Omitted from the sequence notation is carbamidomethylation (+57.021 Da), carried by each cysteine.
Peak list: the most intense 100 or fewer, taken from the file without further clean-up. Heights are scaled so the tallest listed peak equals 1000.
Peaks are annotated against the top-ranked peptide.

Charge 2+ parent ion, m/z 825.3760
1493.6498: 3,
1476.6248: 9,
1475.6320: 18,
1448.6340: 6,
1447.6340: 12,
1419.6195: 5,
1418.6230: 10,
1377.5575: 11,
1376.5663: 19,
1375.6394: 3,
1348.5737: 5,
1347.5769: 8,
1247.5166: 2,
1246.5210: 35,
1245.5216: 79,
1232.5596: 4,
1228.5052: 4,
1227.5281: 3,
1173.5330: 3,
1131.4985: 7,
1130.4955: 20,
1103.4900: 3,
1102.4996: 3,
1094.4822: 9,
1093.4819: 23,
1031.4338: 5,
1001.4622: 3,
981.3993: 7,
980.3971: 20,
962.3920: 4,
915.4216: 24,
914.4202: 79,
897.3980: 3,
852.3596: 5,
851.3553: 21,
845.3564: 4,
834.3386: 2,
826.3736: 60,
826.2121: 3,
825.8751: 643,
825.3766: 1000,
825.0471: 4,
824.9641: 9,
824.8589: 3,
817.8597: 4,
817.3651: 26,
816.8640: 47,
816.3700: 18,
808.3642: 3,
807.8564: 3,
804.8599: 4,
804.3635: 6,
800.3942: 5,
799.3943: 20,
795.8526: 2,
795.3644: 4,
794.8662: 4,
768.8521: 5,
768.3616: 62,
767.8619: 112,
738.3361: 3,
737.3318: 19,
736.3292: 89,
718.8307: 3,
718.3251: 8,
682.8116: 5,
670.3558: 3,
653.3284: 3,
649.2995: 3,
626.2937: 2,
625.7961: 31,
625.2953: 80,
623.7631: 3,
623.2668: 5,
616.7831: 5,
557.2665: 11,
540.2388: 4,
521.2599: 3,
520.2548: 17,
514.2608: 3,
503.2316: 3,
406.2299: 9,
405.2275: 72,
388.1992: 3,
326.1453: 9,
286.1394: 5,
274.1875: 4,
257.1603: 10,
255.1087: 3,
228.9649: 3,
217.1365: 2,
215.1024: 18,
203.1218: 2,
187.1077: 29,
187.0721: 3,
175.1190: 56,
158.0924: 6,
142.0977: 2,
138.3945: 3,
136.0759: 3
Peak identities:
- 158.0924: y1-NH3
- 175.1190: y1
- 187.0721: internal AD
- 187.1077: a2
- 215.1024: b2
- 257.1603: y2-NH3
- 274.1875: y2
- 286.1394: b3
- 388.1992: y3-NH3
- 405.2275: y3
- 406.2299: y3 M+1
- 503.2316: y4-NH3
- 514.2608: internal DRLE
- 520.2548: y4
- 521.2599: y4 M+1
- 540.2388: b5-NH3
- 557.2665: b5
- 616.7831: y10-NH3(2+)
- 623.2668: b11(2+)
- 623.7631: b11(2+) M+1
- 625.2953: y10(2+)
- 625.7961: y10(2+) M+1
- 626.2937: y10(2+) M+2
- 649.2995: y5
- 653.3284: b6-NH3
- 670.3558: b6
- 682.8116: y11(2+)
- 718.3251: y12(2+)
- 718.8307: y12(2+) M+1
- 736.3292: y6
- 737.3318: y6 M+1
- 738.3361: y6 M+2
- 767.8619: y13(2+)
- 768.3616: y13(2+) M+1
- 799.3943: b7
- 800.3942: b7 M+1
- 816.3700: precursor-H2O(2+)
- 816.8640: precursor-NH3(2+)
- 817.3651: precursor-NH3(2+) M+1
- 817.8597: precursor-NH3(2+) M+2
- 825.3766: precursor(2+)
- 825.8751: precursor(2+) M+1
- 826.3736: precursor(2+) M+2
- 851.3553: y7
- 852.3596: y7 M+1
- 897.3980: b8-NH3
- 914.4202: b8
- 915.4216: b8 M+1
- 962.3920: y8-H2O
- 980.3971: y8
- 981.3993: y8 M+1
- 1001.4622: b9
- 1093.4819: y9
- 1094.4822: y9 M+1
- 1102.4996: a10
- 1130.4955: b10
- 1131.4985: b10 M+1
- 1228.5052: b11-NH3
- 1232.5596: y10-NH3
- 1245.5216: b11
- 1246.5210: b11 M+1
- 1247.5166: b11 M+2
- 1347.5769: y11-NH3
- 1348.5737: a12
- 1376.5663: b12
- 1418.6230: y12-NH3
- 1419.6195: y12-NH3 M+1
- 1447.6340: a13
- 1448.6340: a13 M+1
- 1475.6320: b13
- 1476.6248: b13 M+1
Peptide call: DVADRLEDSEDMVR
Conf.: 0.99
PTMs: none; Precursor mass error: +0.7 ppm; Share of listed intensity explained: 96%; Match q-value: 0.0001

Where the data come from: Conditions of this sample: organism: Metallosphaera javensis; material: whole cells; treatment: none (host monoculture). The proteins had been digested by trypsin. Acquisition: HCD on Orbitrap Exploris 480.